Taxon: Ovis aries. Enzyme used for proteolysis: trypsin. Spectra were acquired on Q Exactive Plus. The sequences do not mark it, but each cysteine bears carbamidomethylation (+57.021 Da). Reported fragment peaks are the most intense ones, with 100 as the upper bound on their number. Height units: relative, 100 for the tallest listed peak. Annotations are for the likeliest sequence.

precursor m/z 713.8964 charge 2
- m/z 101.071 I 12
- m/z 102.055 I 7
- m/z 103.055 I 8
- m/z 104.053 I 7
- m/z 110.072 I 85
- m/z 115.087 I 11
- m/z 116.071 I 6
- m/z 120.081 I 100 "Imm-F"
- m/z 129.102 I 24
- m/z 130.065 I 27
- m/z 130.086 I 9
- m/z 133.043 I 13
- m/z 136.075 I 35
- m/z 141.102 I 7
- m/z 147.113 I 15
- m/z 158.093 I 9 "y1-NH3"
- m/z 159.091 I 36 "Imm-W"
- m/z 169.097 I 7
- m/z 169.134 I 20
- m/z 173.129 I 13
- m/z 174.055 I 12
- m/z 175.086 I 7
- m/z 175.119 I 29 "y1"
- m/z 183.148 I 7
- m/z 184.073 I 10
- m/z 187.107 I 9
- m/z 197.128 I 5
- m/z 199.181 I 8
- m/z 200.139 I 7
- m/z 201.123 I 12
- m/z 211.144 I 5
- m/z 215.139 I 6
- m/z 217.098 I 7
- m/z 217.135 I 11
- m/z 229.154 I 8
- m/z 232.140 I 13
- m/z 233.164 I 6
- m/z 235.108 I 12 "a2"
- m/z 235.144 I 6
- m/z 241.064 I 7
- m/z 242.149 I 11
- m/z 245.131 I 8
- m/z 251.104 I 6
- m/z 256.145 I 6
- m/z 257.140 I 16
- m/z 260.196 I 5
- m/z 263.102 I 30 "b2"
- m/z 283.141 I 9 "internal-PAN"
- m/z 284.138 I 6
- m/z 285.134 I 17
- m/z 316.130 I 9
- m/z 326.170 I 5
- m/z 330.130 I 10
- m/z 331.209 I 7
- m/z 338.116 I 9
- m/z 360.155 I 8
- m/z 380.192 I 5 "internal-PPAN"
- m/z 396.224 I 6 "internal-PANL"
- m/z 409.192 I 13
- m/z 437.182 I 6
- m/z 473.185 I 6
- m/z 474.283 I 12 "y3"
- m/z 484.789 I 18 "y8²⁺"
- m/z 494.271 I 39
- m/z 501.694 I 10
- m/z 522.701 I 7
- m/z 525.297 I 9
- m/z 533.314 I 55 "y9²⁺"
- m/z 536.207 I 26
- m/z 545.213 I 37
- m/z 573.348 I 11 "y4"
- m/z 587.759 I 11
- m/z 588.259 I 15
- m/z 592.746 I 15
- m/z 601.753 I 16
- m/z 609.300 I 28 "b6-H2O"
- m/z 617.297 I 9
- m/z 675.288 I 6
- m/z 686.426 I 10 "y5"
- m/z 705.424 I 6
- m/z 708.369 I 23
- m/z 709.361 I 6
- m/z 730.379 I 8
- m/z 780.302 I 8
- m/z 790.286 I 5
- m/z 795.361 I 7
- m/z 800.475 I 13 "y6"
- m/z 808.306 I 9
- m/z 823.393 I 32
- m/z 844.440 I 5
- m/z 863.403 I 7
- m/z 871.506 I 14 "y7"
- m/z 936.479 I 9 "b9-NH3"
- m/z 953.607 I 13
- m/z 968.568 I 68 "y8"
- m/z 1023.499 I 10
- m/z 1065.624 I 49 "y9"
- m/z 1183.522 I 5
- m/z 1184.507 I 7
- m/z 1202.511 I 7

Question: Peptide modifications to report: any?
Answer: No, there is none to report.

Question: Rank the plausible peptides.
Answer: FDVPPANLVLWR
Reliability: 99%

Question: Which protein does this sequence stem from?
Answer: Uncharacterized protein (A0AC11CXP2), residues 289 to 300; it is shared, with other genes numbering 6.

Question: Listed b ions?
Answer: b2.

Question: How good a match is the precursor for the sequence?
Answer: Error in ppm: +1.0 (calculated m/z 713.8957).

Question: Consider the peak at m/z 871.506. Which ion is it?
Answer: m/z 871.506 corresponds to y7, i.e. the last 7 residues (ANLVLWR), charge 1+.